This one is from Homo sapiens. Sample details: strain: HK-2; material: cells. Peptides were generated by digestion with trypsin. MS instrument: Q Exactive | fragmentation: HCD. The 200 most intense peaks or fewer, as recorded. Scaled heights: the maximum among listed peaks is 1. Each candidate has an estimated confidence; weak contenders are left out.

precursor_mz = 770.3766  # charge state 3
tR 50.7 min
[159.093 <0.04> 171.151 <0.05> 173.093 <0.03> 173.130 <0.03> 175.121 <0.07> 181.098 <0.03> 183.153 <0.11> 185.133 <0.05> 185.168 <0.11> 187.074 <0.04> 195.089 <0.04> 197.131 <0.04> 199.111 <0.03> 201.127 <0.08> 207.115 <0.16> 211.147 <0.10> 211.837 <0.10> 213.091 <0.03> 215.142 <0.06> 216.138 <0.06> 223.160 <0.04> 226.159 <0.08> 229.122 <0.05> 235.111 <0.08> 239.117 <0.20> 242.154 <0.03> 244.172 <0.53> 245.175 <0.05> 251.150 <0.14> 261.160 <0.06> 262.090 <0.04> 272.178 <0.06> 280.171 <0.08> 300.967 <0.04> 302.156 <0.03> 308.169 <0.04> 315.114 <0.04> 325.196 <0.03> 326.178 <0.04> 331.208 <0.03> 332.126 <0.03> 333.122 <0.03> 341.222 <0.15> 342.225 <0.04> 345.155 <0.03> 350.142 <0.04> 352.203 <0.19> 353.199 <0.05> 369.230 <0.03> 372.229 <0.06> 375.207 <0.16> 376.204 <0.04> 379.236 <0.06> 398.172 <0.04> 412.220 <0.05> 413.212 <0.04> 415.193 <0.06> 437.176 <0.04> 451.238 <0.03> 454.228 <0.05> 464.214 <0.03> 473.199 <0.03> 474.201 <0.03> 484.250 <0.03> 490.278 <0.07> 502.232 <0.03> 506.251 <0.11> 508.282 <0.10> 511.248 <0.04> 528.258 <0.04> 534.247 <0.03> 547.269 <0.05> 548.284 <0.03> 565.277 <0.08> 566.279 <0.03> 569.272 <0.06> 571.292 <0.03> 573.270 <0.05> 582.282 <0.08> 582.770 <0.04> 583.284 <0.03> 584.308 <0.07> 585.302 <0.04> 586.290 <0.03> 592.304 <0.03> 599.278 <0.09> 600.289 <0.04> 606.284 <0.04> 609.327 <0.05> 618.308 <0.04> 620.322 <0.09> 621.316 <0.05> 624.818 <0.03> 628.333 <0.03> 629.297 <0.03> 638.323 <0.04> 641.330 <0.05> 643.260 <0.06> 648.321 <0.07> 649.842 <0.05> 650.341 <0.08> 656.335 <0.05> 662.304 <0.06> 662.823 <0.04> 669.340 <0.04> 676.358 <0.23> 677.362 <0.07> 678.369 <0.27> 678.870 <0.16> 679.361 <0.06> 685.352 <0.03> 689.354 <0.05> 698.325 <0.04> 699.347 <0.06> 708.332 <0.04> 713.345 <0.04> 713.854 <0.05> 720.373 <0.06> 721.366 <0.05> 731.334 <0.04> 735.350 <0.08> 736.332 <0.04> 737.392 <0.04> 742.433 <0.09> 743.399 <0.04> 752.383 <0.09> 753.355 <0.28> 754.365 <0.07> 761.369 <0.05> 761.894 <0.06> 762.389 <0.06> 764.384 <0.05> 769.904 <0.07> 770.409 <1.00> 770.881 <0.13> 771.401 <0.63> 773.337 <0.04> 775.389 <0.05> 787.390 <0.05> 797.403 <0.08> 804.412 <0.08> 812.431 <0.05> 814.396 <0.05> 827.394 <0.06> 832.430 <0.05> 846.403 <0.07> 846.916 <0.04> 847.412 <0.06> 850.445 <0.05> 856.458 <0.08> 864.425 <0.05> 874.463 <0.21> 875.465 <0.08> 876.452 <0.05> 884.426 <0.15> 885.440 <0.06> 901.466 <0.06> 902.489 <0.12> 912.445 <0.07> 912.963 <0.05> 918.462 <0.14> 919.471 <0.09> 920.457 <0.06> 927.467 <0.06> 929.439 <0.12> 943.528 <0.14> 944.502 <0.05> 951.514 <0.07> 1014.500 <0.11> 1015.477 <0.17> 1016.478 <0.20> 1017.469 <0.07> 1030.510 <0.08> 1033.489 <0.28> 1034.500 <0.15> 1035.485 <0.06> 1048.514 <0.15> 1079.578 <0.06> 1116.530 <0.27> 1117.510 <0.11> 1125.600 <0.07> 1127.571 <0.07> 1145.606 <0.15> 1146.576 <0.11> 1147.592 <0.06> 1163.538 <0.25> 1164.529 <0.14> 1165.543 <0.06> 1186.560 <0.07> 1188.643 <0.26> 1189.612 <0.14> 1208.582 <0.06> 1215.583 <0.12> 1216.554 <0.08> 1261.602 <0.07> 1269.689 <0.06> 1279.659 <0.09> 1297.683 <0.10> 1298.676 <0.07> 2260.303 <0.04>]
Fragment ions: y2 (244.172), y3 (375.207), y4 (506.251), y6 (676.358), y7 (804.412), y8 (918.462), y9 (1033.489), y10 (1146.576), y11 (1261.602), b2 (235.111), b3 (350.142), b4 (437.176), b6 (662.304), b7 (775.389), b8 (832.430), b10 (1048.514), b11 (1163.538), b14++ (753.355), y7-NH3 (787.390), y9-H2O (1015.477), y9-NH3 (1016.478), y10-NH3++ (565.277), y16-NH3++ (864.425), b3-H2O (332.126), b8-H2O (814.396), b9-H2O (901.466), b10-H2O (1030.510), b11-H2O++ (573.270), a2 (207.115), GLM internal (302.156), y2 isotope (245.175), y6 isotope (677.362), y8 isotope (919.471), y9 isotope (1034.500)
Candidate peptides:
#1 FSDSKPLGSEDIDNQGLMMPK | 0.99
Molecular formula: C98H157N25O35S2; Source protein: Ribosome biogenesis protein BMS1 homolog (BMS1, Q14692); Residues: 395-415; Organism: Homo sapiens; Precursor neutral mass: 2308.108 Da; Peptide ends: one end was not made by the enzyme; Residues the ladder does not order: F1-S2, K5-P6, S9-E10, G16-L17, P20-K21